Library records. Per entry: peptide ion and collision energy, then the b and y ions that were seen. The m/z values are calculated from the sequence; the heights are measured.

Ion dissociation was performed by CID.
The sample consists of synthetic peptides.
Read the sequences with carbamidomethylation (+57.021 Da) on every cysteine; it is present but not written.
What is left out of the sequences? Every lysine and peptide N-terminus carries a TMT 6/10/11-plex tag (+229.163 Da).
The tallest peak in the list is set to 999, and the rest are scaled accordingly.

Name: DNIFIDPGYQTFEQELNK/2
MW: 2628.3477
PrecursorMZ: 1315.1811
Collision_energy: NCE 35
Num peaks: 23
459.240 60 b2
490.319 20 y2
572.324 90 b3
603.403 20 y3
719.393 140 b4
732.445 30 y4
832.477 130 b5
860.504 30 y5
947.504 999 b6
989.547 30 y6
1101.578 10 b8
1136.615 30 y7
1237.663 50 y8
1264.641 20 b9
1365.721 30 y9
1392.700 20 b10
1493.747 10 b11
1528.785 20 y10
1585.806 20 y11
1682.859 889 y12
1769.858 20 b13
1797.886 100 y13
1910.970 20 y14

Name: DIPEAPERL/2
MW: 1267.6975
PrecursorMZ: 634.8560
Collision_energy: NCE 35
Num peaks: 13
288.203 130 y2
345.197 609 b1
458.281 509 b2
514.298 90 y4
555.334 90 b3
569.309 420 b8++
585.336 999 y5
684.377 869 b4
714.378 10 y6
755.414 370 b5
811.431 669 y7
924.515 360 y8
981.509 180 b7

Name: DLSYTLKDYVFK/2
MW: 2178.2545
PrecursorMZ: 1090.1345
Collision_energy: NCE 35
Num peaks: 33
345.197 50 b1
376.276 140 y1
458.281 50 b2
523.344 200 y2
545.313 70 b3
622.413 60 y3
629.384 40 y6++
640.387 10 b7++
685.926 30 y7++
697.900 180 b8++
708.377 70 b4
736.450 60 y8++
779.432 70 b9++
785.476 639 y4
809.424 80 b5
817.982 70 y9++
828.966 140 b10++
861.498 80 y10++
900.503 170 y5
902.500 90 b11++
918.040 999 y11++
922.508 60 b6
1257.761 130 y6
1279.766 130 b7
1370.845 80 y7
1394.793 579 b8
1471.892 110 y8
1557.856 100 b9
1634.956 40 y9
1656.925 130 b10
1721.988 50 y10
1803.993 90 b11
1835.072 30 y11

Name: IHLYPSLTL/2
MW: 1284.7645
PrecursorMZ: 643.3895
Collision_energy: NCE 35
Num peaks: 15
233.150 30 y2
343.254 10 b1
378.734 80 b4++
427.260 50 b5++
470.776 140 b6++
480.313 40 b2
527.318 200 b7++
530.318 549 y5
577.842 460 b8++
593.397 170 b3
693.382 90 y6
756.461 999 b4
806.466 10 y7
940.545 40 b6
1053.629 90 b7

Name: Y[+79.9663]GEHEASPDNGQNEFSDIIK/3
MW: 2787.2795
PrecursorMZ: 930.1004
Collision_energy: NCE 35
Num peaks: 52
301.726 20 y3++
359.239 30 y4++
376.276 390 y1
398.665 20 b4++
463.186 80 b5++
473.200 90 b1
476.289 20 y6++
489.360 240 y2
498.705 40 b6++
530.221 20 b2
540.811 20 y7++
542.221 40 b7++
590.747 20 b8++
602.444 200 y3
648.261 130 b9++
659.264 80 b3
661.861 30 y9++
690.372 40 y10++
705.282 140 b10++
717.471 140 y4
733.793 100 b11++
747.393 40 y11++
796.323 180 b4
797.822 220 b12++
804.503 350 y5
853.433 559 y13++
854.844 200 b13++
896.949 999 y14++
919.365 130 b14++
951.571 250 y6
992.899 120 b15++
996.403 190 b6
996.989 110 y16++
1036.415 50 b16++
1065.519 440 y17++
1080.614 110 y7
1083.435 80 b7
1093.929 300 b17++
1130.040 20 y18++
1150.471 230 b18++
1158.551 50 y19++
1180.487 20 b8
1194.657 130 y8
1207.013 180 b19++
1295.514 100 b9
1322.715 20 y9
1379.737 70 y10
1409.557 30 b10
1466.579 20 b11
1493.780 60 y11
1594.637 10 b12
1705.859 40 y13